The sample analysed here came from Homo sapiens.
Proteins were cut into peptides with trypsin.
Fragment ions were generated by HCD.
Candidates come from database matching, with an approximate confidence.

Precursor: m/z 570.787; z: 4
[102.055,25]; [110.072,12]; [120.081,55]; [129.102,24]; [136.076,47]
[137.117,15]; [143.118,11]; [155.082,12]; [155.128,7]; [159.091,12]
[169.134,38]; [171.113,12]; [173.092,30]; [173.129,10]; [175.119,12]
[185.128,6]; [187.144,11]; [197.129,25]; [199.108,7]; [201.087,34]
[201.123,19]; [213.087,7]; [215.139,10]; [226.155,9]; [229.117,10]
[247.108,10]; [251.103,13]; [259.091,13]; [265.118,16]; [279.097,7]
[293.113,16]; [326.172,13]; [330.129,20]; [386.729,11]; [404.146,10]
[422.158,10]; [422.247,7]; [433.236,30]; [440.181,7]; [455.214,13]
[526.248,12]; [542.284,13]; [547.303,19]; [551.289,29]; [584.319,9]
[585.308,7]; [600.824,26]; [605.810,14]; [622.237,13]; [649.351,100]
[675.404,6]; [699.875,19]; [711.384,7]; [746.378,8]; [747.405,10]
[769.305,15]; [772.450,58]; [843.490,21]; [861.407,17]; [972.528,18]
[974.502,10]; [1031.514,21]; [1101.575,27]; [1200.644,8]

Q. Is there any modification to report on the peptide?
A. No, none to report.

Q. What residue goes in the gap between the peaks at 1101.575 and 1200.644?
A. Gap of 99.069 observed, consistent with residue mass 99.068 for valine (V).

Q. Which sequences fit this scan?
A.
1) AEEYEFLTPVEEAPKGMLAR | firm, 99%

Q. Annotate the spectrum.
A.
649.351 y12^2+
772.450 y7
120.081 imm(F)
136.076 imm(Y)
169.134 internal-PV-CO
201.087 b2
433.236 y12^3+
173.092 a2
551.289 y10^2+
1101.575 y10
600.824 y11^2+
102.055 imm(E)
197.129 internal-PV
843.490 y8
1031.514 y18-H2O^2+
330.129 b3
547.303 y5
699.875 y13^2+
201.123 internal-VE-CO
972.528 y9
293.113 internal-EY
265.118 internal-EY-CO
769.305 b6
326.172 internal-PVE
259.091 internal-EE
542.284 y10-H2O^2+
622.237 b5
455.214 internal-PVEE
171.113 internal-TP-CO
175.119 y1
526.248 internal-PVEEA
386.729 y7^2+
187.144 internal-LT-CO
229.117 internal-VE
747.405 y14-H2O^2+
215.139 internal-LT
404.146 internal-EEY-H2O
422.158 internal-EEY
226.155 internal-PK
1200.644 y11
440.181 internal-YEF
199.108 internal-TP
422.247 y8^2+
185.128 internal-LA
675.404 y6

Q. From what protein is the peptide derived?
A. Rho GDP-dissociation inhibitor 1 (ARHGDIA, P52565), residues 153 to 172.

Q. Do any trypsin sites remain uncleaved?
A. Total missed: 1 (after K15).